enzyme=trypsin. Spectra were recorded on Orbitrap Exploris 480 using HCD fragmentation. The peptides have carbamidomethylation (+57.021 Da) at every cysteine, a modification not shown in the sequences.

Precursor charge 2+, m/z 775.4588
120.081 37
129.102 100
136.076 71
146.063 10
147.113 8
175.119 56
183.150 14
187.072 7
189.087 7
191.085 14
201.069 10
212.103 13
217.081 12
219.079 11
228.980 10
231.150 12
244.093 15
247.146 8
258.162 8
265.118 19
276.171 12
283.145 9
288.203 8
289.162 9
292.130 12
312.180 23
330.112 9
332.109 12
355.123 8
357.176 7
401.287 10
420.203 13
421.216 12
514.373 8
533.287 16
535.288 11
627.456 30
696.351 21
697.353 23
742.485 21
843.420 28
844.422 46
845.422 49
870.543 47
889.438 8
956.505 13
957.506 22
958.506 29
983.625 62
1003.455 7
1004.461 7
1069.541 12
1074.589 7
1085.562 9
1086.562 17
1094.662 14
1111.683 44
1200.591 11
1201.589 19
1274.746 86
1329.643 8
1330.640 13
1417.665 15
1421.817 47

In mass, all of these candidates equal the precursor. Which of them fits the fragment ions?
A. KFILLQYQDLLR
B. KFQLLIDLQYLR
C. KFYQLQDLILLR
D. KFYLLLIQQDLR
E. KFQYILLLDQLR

Answer: C
How many b and y ions does each candidate match? 6 for A, 5 for B, 12 for C, 6 for D and 7 for E.

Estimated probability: 0.99
What each peak is:
- 120.081: Imm-F
- 136.076: Imm-Y
- 175.119: y1
- 244.093: int. QD
- 258.162: b2-H2O
- 276.171: b2
- 288.203: y2
- 292.130: int. YQ
- 357.176: int. LQD
- 401.287: y3
- 514.373: y4
- 627.456: y5
- 742.485: y6
- 870.543: y7
- 983.625: y8
- 1094.662: y9-NH3
- 1111.683: y9
- 1274.746: y10
- 1421.817: y11